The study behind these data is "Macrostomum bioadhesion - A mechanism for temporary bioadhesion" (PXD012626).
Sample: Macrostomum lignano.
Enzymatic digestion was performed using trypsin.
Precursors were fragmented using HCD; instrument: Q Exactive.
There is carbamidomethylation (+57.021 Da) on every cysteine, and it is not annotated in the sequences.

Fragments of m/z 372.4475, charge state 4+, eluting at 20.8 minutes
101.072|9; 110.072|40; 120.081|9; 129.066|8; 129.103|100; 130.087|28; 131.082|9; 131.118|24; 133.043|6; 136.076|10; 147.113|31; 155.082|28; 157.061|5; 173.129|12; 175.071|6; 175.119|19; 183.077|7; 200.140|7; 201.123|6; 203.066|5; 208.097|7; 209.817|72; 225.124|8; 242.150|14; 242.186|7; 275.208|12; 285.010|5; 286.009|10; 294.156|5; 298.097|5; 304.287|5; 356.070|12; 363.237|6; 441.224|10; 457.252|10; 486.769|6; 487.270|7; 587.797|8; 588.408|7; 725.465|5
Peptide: LQASDSCHSLLKK
Estimated confidence: near certain
Could also be: none found
Modified residues: only the fixed ones; Calculated mass: 1485.7610 Da; Error: -0.0 ppm; Residues the ladder does not order: L1-Q2, S4-D5, S6-C7, S9-L11
Fragment matches: 101.072 [imm Q], 110.072 [imm H], 129.103 [y1-H2O], 130.087 [y1-NH3], 133.043 [imm C(cam)], 147.113 [y1], 225.124 [b2-NH3], 242.150 [b2], 275.208 [y2], 363.237 [y6++], 486.769 [y8++], 487.270 [y8++ M+1], 587.797 [y10++], 588.408 [y5], 725.465 [y6]